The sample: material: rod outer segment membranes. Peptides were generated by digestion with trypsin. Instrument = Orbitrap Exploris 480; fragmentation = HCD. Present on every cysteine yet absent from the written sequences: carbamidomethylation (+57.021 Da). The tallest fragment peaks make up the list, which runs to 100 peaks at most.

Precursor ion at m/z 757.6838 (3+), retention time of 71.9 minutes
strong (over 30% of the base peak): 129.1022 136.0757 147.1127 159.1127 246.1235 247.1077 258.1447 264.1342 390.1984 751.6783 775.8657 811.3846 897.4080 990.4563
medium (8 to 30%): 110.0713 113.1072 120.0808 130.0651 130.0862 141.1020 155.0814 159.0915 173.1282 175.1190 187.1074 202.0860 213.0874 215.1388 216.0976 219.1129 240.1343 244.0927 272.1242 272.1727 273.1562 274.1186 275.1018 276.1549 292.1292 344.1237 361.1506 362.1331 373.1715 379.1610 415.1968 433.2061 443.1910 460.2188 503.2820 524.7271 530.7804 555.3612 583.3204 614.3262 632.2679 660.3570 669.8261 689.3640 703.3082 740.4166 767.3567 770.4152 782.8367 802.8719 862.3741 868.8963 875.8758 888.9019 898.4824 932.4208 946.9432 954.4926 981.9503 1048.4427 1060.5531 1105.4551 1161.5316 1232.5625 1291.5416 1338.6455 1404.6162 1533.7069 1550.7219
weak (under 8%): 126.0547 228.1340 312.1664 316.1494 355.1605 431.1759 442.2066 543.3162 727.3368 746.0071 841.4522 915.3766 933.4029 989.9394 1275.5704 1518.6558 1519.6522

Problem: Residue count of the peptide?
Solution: Peptide length = 19 residues.

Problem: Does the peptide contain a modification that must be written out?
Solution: Negative.

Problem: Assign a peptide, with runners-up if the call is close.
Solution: QYSVGDAPDYDRSQWLNEK
Posterior probability: 99%
Other candidates: none close

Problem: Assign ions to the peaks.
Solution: 129.10: y1-H2O+, 130.09: y1-NH3+, 136.08: imm Y, 147.11: y1+, 159.09: imm W, 159.11: int. SV-CO, 187.11: int. SV, 213.09: int. PD, 216.10: int. SQ, 228.13: int. LN, 244.09: int. NE, 258.14: y2-H2O+, 264.13: a2+, 272.12: int. VGD, 274.12: b2-H2O+, 275.10: b2-NH3+, 276.15: y2+, 292.13: b2+, 361.15: b3-H2O+, 362.13: b3-NH3+, 373.17: y3-NH3+, 379.16: b3+, 390.20: y3+, 460.22: b4-H2O+, 503.28: y4+, 530.78: y8++, 632.27: b6-H2O+, 669.83: y10++, 689.36: y5+, 703.31: b7-H2O+, 727.34: y11++, 751.68: prec-H2O+++, 767.36: y12-NH3++, 775.87: y12++, 782.84: b14-H2O++, 802.87: y13-NH3++, 811.38: y13++, 868.90: y14++, 875.88: b15-H2O++, 888.90: y15-NH3++, 897.41: y15++, 915.38: b9-H2O+, 932.42: b16-H2O++, 933.40: b9+, 946.94: y16++, 981.95: y17-NH3++, 989.94: b17-NH3++, 990.46: y17++, 1060.55: y8+, 1338.65: y10+, 1533.71: y12-NH3+, 1550.72: y12+

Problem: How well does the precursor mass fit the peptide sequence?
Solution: The expected m/z is 757.6819, making the error +2.5 ppm.